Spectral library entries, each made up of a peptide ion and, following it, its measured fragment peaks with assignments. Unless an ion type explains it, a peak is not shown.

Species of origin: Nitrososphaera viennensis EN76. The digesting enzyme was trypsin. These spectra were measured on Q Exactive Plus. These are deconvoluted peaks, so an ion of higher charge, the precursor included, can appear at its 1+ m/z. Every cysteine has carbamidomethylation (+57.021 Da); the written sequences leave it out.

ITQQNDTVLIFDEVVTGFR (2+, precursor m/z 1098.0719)
215.137(40) <b2>,
230.113(64) <internal-TQ>,
257.124(77) <internal-QQ>,
325.187(57) <b3-H2O>,
379.208(62) <y3>,
480.257(162) <y4>,
579.328(157) <y5>,
807.435(179) <y7>,
883.407(28) <b8-NH3>,
1069.527(868) <y9>,
1182.624(695) <y10>,
1295.700(999) <y11>,
1394.769(219) <y12>,
1495.818(155) <y13>,
1610.841(125) <y14>,
1724.887(222) <y15>
How sure: 99%